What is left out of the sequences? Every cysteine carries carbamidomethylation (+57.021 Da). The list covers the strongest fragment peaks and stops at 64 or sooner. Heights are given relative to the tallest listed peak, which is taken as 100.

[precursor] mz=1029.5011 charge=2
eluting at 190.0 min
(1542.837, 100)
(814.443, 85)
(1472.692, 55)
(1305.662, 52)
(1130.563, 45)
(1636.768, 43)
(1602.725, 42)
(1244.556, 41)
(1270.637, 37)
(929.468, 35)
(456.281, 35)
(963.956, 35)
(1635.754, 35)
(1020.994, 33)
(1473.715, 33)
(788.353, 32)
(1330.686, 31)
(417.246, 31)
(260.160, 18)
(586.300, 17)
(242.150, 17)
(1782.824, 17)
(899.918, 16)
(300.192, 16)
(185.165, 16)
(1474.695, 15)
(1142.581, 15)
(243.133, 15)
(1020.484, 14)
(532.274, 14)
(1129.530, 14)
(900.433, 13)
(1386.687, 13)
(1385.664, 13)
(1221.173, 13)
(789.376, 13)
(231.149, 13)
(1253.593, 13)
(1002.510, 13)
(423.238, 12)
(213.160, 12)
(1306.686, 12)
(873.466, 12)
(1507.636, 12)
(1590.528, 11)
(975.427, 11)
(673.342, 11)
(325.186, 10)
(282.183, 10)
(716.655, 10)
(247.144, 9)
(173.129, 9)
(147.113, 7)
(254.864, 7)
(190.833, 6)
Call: KFFYSDQNVDSRDPVQL
Certainty: near certain, 99%
PTMs: none
Chemical formula: C92H136N24O30
Error: +1.1 ppm
Intensity explained: 54%
Bonds covered: 11 of 16
Identified fragments: y2-H2O 242.15; y2-NH3 243.13; y2 260.16; PVQ internal 325.19; b3 423.24; y4 456.28; b4 586.30; b6 788.35; y7 814.44; b15^2 899.92; y8 929.47; b16^2 963.96; precursor-H2O^2 1020.48; precursor-NH3^2 1020.99; b9 1129.53; y10 1142.58; b10 1244.56; y11 1270.64; y12 1385.66; y13 1472.69; b13 1602.73; y14 1635.75; y14 13C 1636.77; y15 1782.82

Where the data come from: Species sampled: Homo sapiens. Method development for a DNA pull-down combined with on-bead digestion and dimethyl labeling or label-free LC-MS/MS quantification to identify transcription factors binding specific DNA motifs. Pull-down conditions (digestion, detergent, extract and DNA amounts) are optimised with an SP1 motif, then applied to GATA1, RUNX1 and SP1 motifs in K562 cells, primary foreskin fibroblasts and PBMCs, alongside deep nuclear proteomes of K562 and PBMCs. Sample conditions: material: peripheral blood mononuclear cell nuclear extract; treatment: none (nuclear proteome); extract: nuclear extract, FASP digest; method: label-free, SAX fractionation; fraction: SAX pH 8. Fragmentation method: HCD.